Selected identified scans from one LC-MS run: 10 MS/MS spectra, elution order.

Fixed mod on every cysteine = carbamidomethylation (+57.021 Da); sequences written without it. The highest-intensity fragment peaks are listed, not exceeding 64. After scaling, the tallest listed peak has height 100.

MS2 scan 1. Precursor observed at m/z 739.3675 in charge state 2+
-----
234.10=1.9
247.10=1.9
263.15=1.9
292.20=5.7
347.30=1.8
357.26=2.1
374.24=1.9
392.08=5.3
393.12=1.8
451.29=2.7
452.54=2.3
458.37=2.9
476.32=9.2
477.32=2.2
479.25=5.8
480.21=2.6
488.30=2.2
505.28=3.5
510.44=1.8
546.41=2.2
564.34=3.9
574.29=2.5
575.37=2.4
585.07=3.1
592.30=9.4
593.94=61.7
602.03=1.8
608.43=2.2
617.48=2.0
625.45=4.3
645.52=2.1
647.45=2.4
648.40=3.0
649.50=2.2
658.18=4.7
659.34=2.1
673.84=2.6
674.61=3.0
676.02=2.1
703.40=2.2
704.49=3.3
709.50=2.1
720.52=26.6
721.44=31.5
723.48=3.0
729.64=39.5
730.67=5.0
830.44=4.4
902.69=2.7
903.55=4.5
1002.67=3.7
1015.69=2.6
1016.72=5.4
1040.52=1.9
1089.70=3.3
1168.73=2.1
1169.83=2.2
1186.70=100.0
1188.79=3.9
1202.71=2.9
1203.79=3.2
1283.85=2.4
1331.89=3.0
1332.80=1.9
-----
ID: YKPSGDQNQAIEK 0.99
Formula: C63H100N18O23
Calculated mass: 1476.7209 Da
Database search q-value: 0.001
Order not fixed by the main ion series: Y1-K2, P3-S4, G5-D6, Q7-I11
Fragment assignments: b(2) (292.20), b(4)-H2O (458.37), b(4) (476.32), b(4) isotope (477.32), a(5) (505.28), y(11)++ (593.94), b(6) (648.40), y(7) (830.44), y(9) (1002.67), y(11)-H2O (1168.73), y(11) (1186.70), b(11) (1202.71), b(12) (1331.89), b(12) isotope (1332.80)

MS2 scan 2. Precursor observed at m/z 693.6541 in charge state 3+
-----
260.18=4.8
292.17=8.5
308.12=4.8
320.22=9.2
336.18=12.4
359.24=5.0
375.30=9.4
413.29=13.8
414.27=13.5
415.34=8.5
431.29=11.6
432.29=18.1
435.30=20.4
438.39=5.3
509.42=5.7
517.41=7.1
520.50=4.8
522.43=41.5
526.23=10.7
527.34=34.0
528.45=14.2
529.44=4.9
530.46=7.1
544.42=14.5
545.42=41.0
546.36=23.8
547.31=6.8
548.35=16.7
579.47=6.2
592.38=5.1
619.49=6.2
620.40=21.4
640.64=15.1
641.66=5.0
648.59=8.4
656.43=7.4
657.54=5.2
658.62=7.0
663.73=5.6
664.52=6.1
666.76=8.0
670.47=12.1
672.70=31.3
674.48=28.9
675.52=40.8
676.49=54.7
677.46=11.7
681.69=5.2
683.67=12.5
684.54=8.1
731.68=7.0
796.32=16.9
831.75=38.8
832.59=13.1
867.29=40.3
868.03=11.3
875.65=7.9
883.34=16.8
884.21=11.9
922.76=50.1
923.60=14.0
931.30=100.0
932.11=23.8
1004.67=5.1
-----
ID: AM[+15.9949]QAAEQETVEPDTKGETK 0.95
Formula: C84H139N23O36S
Calculated mass: 2077.9474 Da
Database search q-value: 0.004
Order not fixed by the main ion series: A1-M2, Q7-K19
Fragment assignments: y(3)-H2O (359.24), y(13)++ (731.68), y(14)++ (796.32), y(15)++ (831.75), y(16)++ (867.29), y(17)++ (931.30)

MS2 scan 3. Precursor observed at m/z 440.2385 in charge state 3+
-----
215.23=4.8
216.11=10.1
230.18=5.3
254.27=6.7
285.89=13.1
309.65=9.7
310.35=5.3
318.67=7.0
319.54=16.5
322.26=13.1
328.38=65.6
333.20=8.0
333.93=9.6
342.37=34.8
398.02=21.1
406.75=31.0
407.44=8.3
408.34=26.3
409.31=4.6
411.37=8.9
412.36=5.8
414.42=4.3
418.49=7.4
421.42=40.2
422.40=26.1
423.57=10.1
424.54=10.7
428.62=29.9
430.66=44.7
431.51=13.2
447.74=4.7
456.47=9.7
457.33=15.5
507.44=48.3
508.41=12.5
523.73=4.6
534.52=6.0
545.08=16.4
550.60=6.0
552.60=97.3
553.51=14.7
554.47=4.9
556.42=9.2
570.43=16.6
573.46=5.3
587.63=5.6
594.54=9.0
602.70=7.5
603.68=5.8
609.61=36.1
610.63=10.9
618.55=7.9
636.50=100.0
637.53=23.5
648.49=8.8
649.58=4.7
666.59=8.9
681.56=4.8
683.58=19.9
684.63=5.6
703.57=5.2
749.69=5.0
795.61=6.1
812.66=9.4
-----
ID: TNKEPIEVFNK 0.99
Formula: C59H95N15O19
Calculated mass: 1317.6929 Da
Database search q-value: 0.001
Order not fixed by the main ion series: K3-P5, F9-K11
Fragment assignments: b(2) (216.11), y(4)++ (254.27), b(5)++ (285.89), b(6)++ (342.37), b(7)-H2O++ (398.02), b(7)++ or y(10)+++ (406.75), y(3) (408.34), y(3) isotope (409.31), b(8)++ (456.47), y(4) (507.44), y(4) isotope (508.41), y(9)++ (552.60), b(5) (570.43), y(10)++ (609.61), y(5) (636.50), y(5) isotope (637.53), b(6) (683.58), b(6) isotope (684.63), y(6) (749.69), b(7) (812.66)

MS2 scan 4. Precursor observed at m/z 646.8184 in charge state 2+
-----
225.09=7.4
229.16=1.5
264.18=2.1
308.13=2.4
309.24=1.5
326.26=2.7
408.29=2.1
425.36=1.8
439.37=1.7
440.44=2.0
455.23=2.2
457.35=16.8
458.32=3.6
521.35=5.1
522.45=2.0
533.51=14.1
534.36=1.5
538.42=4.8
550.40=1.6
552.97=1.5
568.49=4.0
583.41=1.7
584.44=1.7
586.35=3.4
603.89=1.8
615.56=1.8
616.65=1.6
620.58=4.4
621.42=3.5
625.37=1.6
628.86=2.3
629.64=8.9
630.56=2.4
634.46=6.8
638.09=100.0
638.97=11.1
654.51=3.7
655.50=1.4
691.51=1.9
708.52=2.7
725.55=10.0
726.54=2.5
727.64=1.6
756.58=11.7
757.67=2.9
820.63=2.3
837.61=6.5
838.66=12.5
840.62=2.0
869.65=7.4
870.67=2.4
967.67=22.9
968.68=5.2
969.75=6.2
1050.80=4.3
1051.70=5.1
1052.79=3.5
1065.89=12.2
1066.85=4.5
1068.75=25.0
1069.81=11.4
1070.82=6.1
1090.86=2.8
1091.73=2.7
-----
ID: SHTEIAAFTGMK 0.99
Formula: C56H89N15O18S
Calculated mass: 1291.6231 Da
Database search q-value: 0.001
Order not fixed by the main ion series: S1-H2, A7-K12
Fragment assignments: b(2) (225.09), b(3) (326.26), b(4) (455.23), b(5) (568.49), prec-H2O++ (638.09), y(6) (654.51), y(6) isotope (655.50), y(7)-NH3 (708.52), y(7) (725.55), y(7) isotope (726.54), y(8)-H2O (820.63), y(8) (838.66), y(9) (967.67), y(9) isotope (968.68), y(10)-H2O (1050.80), y(10)-NH3 (1051.70), y(10)-NH3 isotope (1052.79), y(10) (1068.75), y(10) isotope (1069.81)

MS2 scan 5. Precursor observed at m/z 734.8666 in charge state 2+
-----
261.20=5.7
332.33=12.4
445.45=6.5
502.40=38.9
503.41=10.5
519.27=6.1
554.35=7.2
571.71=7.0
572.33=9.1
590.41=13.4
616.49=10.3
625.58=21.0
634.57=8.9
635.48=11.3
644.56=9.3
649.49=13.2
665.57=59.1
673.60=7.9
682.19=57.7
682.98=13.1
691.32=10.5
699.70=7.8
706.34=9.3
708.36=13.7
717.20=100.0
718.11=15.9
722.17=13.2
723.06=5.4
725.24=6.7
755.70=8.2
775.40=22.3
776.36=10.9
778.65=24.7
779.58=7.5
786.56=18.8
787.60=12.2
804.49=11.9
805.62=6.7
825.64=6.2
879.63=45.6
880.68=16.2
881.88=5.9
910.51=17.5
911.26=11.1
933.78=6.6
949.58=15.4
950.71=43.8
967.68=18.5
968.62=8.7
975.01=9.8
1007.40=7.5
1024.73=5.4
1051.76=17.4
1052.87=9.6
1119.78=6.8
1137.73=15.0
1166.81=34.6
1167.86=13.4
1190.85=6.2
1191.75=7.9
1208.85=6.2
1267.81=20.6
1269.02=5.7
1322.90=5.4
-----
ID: NSTDTATLYGLANK 0.99
Formula: C62H101N17O24
Calculated mass: 1467.7205 Da
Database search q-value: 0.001
Order not fixed by the main ion series: N1-S2
Fragment assignments: y(2) (261.20), y(3) (332.33), y(4) (445.45), y(5) (502.40), y(5) isotope (503.41), b(5) (519.27), b(6)-H2O (572.33), b(6) (590.41), y(12)++ (634.57), y(6) (665.57), b(7) (691.32), y(7) (778.65), y(7) isotope (779.58), b(8)-H2O (786.56), b(8)-H2O isotope (787.60), b(8) (804.49), b(8) isotope (805.62), y(8) (879.63), y(8) isotope (880.68), y(9)-NH3 (933.78), b(9)-H2O (949.58), y(9) (950.71), b(9) (967.68), b(9) isotope (968.62), b(10) (1024.73), y(10) (1051.76), y(10) isotope (1052.87), b(11)-H2O (1119.78), b(11) (1137.73), y(11) (1166.81), y(11) isotope (1167.86), b(12)-H2O (1190.85), b(12)-NH3 (1191.75), b(12) (1208.85), y(12) (1267.81), b(13) (1322.90)

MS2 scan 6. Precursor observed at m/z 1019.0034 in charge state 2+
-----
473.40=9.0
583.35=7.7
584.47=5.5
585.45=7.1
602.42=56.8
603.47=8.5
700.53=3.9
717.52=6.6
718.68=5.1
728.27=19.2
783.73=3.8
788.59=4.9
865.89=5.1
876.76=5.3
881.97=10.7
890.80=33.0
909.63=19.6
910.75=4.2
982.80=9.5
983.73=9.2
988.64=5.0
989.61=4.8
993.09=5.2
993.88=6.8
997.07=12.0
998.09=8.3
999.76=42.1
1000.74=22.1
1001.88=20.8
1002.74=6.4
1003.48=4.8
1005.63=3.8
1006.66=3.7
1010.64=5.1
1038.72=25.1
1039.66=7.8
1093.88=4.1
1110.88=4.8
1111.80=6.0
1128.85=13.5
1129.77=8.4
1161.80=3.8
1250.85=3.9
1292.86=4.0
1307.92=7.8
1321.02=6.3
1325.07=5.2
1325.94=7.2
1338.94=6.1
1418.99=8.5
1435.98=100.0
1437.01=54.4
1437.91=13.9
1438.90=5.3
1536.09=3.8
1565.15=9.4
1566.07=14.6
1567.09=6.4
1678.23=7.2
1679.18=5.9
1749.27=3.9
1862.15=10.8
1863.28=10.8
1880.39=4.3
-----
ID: [-17.0265]-QLTQELGREPNADEIANR 0.99
Formula: C84H137N27O32
Calculated mass: 2035.9923 Da
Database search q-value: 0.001
Order not fixed by the main ion series: Q1-E5, L6-R8, P10-N11, N17-R18
Fragment assignments: y(4) (473.40), b(5) (583.35), y(5)-NH3 (585.45), y(5) (602.42), y(5) isotope (603.47), y(6)-NH3 (700.53), y(6) (717.52), y(13)++ (728.27), y(7) (788.59), b(8) (909.63), b(8) isotope (910.75), y(9)-NH3 (982.80), y(9) (999.76), y(9) isotope (1000.74), b(9) (1038.72), b(9) isotope (1039.66), y(10)-H2O (1110.88), y(10)-NH3 (1111.80), y(10) (1128.85), y(10) isotope (1129.77), a(12) (1292.86), b(12) (1321.02), b(13)-NH3 (1418.99), b(13) (1435.98), b(13) isotope (1437.01), b(14) (1565.15), y(14)-H2O (1566.07), b(15) (1678.23), b(15) isotope (1679.18), b(16) (1749.27)

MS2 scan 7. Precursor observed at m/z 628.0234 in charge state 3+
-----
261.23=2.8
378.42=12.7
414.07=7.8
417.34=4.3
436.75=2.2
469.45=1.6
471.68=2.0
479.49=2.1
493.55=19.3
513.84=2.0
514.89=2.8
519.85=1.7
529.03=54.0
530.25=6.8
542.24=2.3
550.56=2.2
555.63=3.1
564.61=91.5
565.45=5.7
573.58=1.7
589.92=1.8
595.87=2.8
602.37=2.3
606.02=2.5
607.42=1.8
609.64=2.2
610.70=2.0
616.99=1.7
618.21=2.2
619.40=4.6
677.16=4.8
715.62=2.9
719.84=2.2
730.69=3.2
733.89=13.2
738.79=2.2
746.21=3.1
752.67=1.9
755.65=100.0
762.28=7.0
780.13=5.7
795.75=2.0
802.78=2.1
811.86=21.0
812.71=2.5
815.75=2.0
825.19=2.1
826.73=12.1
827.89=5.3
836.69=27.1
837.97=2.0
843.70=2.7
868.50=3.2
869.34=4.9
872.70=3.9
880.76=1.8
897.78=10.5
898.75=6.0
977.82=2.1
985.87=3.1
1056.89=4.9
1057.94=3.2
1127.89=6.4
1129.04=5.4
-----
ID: DYLRPAVGLAAPQIGVNK 0.99
Formula: C85H140N24O24
Calculated mass: 1881.0472 Da
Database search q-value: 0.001
Order not fixed by the main ion series: D1-L3, R4-G8, P12-Q13, N17-K18
Fragment assignments: y(7)++ (378.42), b(9)++ (493.55), b(10)++ (529.03), b(11)++ (564.61), b(13)++ (677.16), b(14)++ (733.89), y(15)++ (746.21), y(7) (755.65), b(15)++ (762.28), b(16)++ (811.86), y(8) (826.73), y(8) isotope (827.89), b(8) (872.70), y(9) (897.78), y(9) isotope (898.75), b(9) (985.87), b(10) (1056.89), b(10) isotope (1057.94), b(11) (1127.89), b(11) isotope (1129.04)

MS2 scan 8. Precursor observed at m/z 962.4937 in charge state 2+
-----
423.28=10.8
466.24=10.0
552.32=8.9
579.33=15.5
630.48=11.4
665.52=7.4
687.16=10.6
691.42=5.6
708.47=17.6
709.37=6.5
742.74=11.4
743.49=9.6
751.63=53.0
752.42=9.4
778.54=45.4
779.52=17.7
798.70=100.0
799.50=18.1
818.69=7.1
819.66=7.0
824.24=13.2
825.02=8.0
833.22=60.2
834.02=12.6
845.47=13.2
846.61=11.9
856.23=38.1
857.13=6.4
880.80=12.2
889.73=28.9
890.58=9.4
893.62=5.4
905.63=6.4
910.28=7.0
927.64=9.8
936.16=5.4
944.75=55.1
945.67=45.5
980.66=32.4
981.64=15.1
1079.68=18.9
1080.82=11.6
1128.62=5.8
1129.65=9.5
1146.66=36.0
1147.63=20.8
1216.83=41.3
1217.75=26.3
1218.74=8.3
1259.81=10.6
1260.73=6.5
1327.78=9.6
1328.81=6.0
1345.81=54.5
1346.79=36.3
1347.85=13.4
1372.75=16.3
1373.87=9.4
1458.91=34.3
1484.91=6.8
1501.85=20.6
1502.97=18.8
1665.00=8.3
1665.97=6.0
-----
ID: NVDHIEHVSDLLEYLK 0.99
Formula: C86H134N22O28
Calculated mass: 1922.9738 Da
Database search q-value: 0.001
Order not fixed by the main ion series: none
Fragment assignments: y(3) (423.28), b(4) (466.24), y(4) (552.32), b(5) (579.33), b(11)++ (630.48), y(5) (665.52), b(12)++ (687.16), b(6)-NH3 (691.42), b(6) (708.47), b(6) isotope (709.37), b(13)++ (751.63), y(6) (778.54), y(6) isotope (779.52), y(13)++ (798.70), b(14)++ (833.22), b(7) (845.47), y(14)++ (856.23), b(15)++ (889.73), y(7) (893.62), y(15)++ (905.63), b(8)-NH3 (927.64), b(8) (944.75), y(8) (980.66), y(8) isotope (981.64), y(9) (1079.68), y(9) isotope (1080.82), b(10)-H2O (1128.62), b(10)-NH3 (1129.65), b(10) (1146.66), b(10) isotope (1147.63), y(10) (1216.83), y(10) isotope (1217.75), b(11) (1259.81), b(11) isotope (1260.73), y(11)-H2O (1327.78), y(11) (1345.81), y(11) isotope (1346.79), b(12) (1372.75), b(12) isotope (1373.87), y(12) (1458.91), b(13)-NH3 (1484.91), b(13) (1501.85), b(13) isotope (1502.97), b(14) (1665.00), b(14) isotope (1665.97)

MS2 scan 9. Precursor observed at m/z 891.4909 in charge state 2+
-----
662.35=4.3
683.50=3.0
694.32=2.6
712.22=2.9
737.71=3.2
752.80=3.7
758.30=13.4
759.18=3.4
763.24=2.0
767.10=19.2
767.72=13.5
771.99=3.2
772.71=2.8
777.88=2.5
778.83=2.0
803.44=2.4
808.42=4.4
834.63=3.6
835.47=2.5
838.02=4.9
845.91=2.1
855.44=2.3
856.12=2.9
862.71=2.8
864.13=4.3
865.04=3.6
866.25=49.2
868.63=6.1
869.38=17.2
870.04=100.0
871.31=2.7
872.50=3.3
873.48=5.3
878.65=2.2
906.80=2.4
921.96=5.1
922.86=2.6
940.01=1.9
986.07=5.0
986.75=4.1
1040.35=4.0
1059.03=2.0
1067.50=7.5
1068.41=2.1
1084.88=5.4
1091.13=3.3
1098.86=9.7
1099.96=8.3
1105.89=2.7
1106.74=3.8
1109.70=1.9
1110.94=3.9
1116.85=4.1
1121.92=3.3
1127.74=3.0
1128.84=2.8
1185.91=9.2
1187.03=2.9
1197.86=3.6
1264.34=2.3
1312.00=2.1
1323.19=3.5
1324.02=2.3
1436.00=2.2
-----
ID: EDLLNLNQELVVVAGR 0.90
Formula: C77H132N22O26
Calculated mass: 1780.9683 Da
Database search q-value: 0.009
Order not fixed by the main ion series: E1-R16
Fragment assignments: no assignments

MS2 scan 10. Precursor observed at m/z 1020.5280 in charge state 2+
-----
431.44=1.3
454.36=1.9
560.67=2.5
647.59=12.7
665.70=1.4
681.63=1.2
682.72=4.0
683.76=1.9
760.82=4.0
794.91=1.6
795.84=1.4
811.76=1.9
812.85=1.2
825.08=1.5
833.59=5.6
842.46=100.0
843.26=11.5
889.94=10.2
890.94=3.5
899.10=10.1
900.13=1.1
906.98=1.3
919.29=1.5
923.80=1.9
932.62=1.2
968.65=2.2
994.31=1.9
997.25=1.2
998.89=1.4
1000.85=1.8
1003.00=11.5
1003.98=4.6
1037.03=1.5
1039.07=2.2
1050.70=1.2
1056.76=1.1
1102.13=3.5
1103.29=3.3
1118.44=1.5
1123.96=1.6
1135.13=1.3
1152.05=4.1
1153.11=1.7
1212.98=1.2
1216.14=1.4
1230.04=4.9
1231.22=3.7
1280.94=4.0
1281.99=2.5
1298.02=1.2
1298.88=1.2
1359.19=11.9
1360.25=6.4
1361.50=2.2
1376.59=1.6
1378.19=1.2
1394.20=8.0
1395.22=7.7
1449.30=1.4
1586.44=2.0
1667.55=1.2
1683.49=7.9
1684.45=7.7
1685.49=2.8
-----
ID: DEIPNIEQVIEISENVAK 0.90
Formula: C88H146N22O33
Calculated mass: 2039.0423 Da
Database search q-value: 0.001
Order not fixed by the main ion series: D1-I6, Q8-V9, E14-K18
Fragment assignments: y(5) (560.67), y(6) (647.59), b(6) (682.72), b(6) isotope (683.76), y(7) (760.82), y(8) (889.94), y(8) isotope (890.94), y(9) (1003.00), y(9) isotope (1003.98), b(10) (1152.05), b(10) isotope (1153.11), y(11) (1230.04), y(11) isotope (1231.22), b(11) (1280.94), b(11) isotope (1281.99), y(12) (1359.19), y(12) isotope (1360.25), b(12) (1394.20), b(12) isotope (1395.22)

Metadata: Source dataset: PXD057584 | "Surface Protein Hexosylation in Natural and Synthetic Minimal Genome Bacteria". The study covers Mycoplasmoides genitalium G37 and Mycoplasma mycoides subsp. capri str. GM12. The study tests whether the surface protein hexosylation system, which uses hexoses cleaved from exogenous oligosaccharides, is conserved in minimal-genome mycoplasmas, including the synthetic minimal bacterium JCVI-Syn3A. Membrane-enriched proteins were digested and analysed by LC-MS/MS to find hexosylated peptides and sites. Experimental condition: strain: JCVI-Syn3A; material: membrane-enriched cell fraction; genotype: synthetic minimal genome; medium: SP4 medium with 3 mg/mL maltose; time: stationary phase; extract: trypsin/Lys-C digest, C18 cleanup. Enzyme used for proteolysis: trypsin. Acquisition was done on LTQ Orbitrap Velos Pro. The fragment scans are low resolution (about ±0.5 m/z).